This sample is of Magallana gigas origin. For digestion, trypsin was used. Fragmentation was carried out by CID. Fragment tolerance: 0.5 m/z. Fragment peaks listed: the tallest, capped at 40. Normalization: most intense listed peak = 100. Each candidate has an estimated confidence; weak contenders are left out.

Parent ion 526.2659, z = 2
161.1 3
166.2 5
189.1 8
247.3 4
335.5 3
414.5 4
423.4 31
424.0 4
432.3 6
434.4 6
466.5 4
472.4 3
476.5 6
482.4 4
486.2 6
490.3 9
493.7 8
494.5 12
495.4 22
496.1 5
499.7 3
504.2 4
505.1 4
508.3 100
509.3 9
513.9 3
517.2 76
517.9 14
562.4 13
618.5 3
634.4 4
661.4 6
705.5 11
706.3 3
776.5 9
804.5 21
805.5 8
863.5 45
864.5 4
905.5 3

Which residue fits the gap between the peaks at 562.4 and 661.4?
It works out to 99.0, which fits valine (V) (residue mass 99.1).

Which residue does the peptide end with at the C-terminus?
Lysine [K].

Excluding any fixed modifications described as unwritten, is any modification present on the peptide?
No.

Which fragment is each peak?
161.1 [a2+], 189.1 [b2+], 423.4 [y8-H2O++], 432.3 [y8++], 434.4 [y4+], 472.4 [b5-H2O+], 490.3 [b5+], 517.2 [precursor-H2O++], 562.4 [y5+], 618.5 [b6+], 661.4 [y6+], 776.5 [y7+], 863.5 [y8+], 864.5 [y8+ 13C], 905.5 [b9+]

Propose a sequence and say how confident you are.
TSSDVQTSVK
ID confidence: near certain
Not ruled out: -

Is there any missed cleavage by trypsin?
Zero missed sites.

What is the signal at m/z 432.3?
The ion observed at m/z 432.3 is y8++. It represents the last 8 residues (SDVQTSVK), charge 2+.